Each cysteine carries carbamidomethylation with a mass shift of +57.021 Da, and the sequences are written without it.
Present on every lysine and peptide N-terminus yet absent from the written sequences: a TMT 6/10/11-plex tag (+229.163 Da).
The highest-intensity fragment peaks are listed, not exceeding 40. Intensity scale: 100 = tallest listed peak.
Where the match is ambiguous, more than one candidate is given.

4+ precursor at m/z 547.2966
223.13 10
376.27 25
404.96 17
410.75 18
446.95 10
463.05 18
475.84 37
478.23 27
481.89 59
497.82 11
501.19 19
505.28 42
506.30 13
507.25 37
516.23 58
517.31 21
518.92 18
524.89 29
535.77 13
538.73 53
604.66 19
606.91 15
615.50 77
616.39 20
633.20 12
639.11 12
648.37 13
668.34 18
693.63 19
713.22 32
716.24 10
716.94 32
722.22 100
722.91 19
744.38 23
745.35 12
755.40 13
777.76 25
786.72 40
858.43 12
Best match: SAQVEGGVHSLHSYEK
Confidence: 0.99
Chemical formula: C90[13C]8H154N24[15N]2O30 | Share of listed intensity explained: 68% | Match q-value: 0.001 | Taxon: Homo sapiens | Neutral mass: 2185.157 Da
Peaks accounted for: 376.27 -> y1, 505.28 -> y2, 668.34 -> y3, 755.40 -> y4, 446.95 -> y5²⁺, 615.50 -> y8²⁺, 410.75 -> y8³⁺, 693.63 -> y10²⁺, 722.22 -> y11²⁺, 481.89 -> y11³⁺, 786.72 -> y12²⁺, 524.89 -> y12³⁺, 516.23 -> b3, 744.38 -> b5, 858.43 -> b7, 716.24 -> b12²⁺, 478.23 -> b12³⁺, 507.25 -> b13³⁺, 538.73 -> b9-H2O²⁺, 506.30 -> y2 M+1, 517.31 -> b3 M+1, 745.35 -> b5 M+1

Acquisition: Material from Homo sapiens was analysed. The sample: run type: fraction series; strain: Jurkat; material: cells; health: T-cell acute lymphoblastic leukemia cell line; time: 4 hours; tmt channels: vehicle (DMSO) x3, ALV1 1 µM, ALV2 1 µM; fraction: 2. The peptides result from digestion with trypsin. Note that the data were acquired on Orbitrap Fusion Lumos with CID fragmentation. Expect fragment mass errors of up to 0.5 m/z.